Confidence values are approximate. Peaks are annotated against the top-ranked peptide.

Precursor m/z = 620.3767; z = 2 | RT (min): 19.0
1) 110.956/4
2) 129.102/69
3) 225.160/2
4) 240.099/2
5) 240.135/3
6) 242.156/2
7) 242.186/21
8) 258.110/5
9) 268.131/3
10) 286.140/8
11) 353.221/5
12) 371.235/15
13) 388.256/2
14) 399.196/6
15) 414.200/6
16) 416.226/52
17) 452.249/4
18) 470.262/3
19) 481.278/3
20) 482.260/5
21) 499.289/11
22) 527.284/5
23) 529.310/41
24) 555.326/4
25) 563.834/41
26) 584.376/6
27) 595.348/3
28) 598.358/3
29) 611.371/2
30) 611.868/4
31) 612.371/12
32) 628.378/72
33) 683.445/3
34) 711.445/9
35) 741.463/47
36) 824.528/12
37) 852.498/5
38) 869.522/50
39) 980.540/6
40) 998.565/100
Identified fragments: y(4) = 416.23, y(5) = 529.31, y(6) = 628.38, y(7) = 741.46, y(8) = 869.52, y(9) = 998.57, y(10)++ = 563.83, b(2) = 242.19, b(4) = 499.29, b(5) = 612.37, b(6) = 711.45, b(7) = 824.53, y(4)-NH3 = 399.20, y(8)-NH3 = 852.50, y(10)-NH3++ = 555.33, b(2)-NH3 = 225.16, b(3)-H2O = 353.22, b(4)-H2O = 481.28, b(4)-NH3 = 482.26, b(5)-NH3 = 595.35, a(5) = 584.38, a(6) = 683.45, p-H2O++ = 611.37, p-NH3++ = 611.87, EQ-H2O internal = 240.10, EQ internal = 258.11, EQIV internal = 470.26
Proposed sequence: LKEQIVLPSGR (0.99)
Modified residues: none
Formula: C55H98N16O16
Explained intensity: 80%
Bonds covered: 7 of 10
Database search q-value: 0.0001
Protein match: Large ribosomal subunit protein uL1 (rpl1, Q6M0L0)
Organism: Methanococcus maripaludis
Measured neutral mass: 1238.739 Da

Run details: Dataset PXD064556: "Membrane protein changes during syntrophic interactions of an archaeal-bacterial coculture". Organisms in this study: Nitratidesulfovibrio vulgaris str. Hildenborough and Methanococcus maripaludis S2. Conditions of this sample: treatment: monoculture; material: whole cells; medium: CCMA medium, anaerobic, 37 °C; time: stationary phase. Peptides were generated by digestion with trypsin. The spectra come from Orbitrap Exploris 480, and fragmentation was by HCD.